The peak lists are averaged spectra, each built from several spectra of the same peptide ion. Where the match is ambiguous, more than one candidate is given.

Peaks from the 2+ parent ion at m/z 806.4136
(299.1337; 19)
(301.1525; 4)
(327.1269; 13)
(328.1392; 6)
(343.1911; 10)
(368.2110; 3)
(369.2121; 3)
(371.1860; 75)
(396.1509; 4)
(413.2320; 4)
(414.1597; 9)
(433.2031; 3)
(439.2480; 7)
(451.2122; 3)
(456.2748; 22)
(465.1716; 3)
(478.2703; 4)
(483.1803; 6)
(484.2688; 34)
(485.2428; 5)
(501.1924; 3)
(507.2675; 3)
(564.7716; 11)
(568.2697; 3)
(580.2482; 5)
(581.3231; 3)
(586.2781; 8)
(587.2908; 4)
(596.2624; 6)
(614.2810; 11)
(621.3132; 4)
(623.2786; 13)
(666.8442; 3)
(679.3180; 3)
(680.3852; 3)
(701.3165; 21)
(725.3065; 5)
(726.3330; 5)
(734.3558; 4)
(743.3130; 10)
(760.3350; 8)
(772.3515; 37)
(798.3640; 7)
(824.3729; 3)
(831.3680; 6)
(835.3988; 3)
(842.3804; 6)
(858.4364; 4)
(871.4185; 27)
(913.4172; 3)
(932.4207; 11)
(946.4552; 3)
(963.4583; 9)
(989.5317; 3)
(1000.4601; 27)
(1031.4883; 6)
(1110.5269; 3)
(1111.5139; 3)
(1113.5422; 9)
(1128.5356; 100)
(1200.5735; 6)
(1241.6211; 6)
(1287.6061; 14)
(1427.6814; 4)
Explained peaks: 623.2786 y5+, 760.3350 y6+ +H, 831.3680 y7+ +A, 932.4207 y8+ +T, 1031.4883 y9+ +V, 1128.5356 y10+ +P, 564.7716 y10++, 1241.6211 y11+ +L, 621.3132 y11++, 1427.6814 y13+ +DA, 371.1860 b4+, 484.2688 b5+ +L, 581.3231 b6+ +P, 680.3852 b7+ +V, 989.5317 b10+ +TAH, 743.3130 y6-NH3+, 1110.5269 y10-H2O+, 1111.5139 y10-NH3+, 343.1911 a4+, 456.2748 a5+, 369.2121 internal-PVTA, 413.2320 internal-IDAL
Putative peptide: AIDALPVTAHPMTQF, probability 99%
Explained intensity: 51% | Cleavages seen: 8 of 14

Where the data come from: organism=Zea mays. For these spectra the fragmentation method was CID.